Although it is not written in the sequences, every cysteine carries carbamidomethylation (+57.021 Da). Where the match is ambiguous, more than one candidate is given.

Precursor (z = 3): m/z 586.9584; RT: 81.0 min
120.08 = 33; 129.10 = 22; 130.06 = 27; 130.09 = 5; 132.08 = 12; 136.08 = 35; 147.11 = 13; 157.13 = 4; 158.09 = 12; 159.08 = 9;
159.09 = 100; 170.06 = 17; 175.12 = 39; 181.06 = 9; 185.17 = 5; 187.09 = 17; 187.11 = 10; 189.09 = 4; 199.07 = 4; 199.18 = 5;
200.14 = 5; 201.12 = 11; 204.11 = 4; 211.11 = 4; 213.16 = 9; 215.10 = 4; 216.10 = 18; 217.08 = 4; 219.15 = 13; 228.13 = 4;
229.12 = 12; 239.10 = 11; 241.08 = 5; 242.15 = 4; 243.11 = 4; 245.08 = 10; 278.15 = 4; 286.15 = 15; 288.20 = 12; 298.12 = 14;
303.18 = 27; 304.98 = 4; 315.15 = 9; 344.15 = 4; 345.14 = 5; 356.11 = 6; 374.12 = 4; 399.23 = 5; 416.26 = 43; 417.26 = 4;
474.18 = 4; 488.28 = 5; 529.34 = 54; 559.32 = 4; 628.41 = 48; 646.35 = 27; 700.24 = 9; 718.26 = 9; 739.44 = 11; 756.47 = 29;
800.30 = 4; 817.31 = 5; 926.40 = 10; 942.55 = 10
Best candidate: SQEEDEVWQVIIGAR (0.99)
Formula: C76H119N21O27 | Calculated monoisotopic mass: 1757.8584 Da | Precursor mass error: -2.9 ppm | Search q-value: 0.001 | Protein match: Diablo IAP-binding mitochondrial protein (Diablo, Q9JIQ3)
Identified fragments: 158.09: y1-NH3, 159.09: W immonium, 175.12: y1, 185.17: VI-CO internal, 199.07: b2-NH3, 200.14: QV-CO internal, 201.12: EV-CO internal, 211.11: EV-H2O internal, 213.16: VI internal, 216.10: b2, 217.08: ED-CO internal, 228.13: QV internal, 229.12: EV internal, 242.15: IGA internal, 245.08: ED internal, 286.15: y3-NH3, 303.18: y3, 315.15: WQ internal, 344.15: DEV internal, 345.14: b3, 356.11: EED-H2O internal, 374.12: EED internal, 399.23: y4-NH3, 416.26: y4, 474.18: b4, 529.34: y5, 628.41: y6, 700.24: b6-H2O, 718.26: b6, 739.44: y7-NH3, 756.47: y7, 817.31: b7, 942.55: y8

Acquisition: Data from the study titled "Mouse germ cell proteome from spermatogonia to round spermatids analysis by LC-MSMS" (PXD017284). Derived from Mus musculus. Sample conditions: material: male germ cells; time: round spermatids; fraction: fraction 1. Enzyme: trypsin. Which instrument and fragmentation? Q Exactive HF and HCD.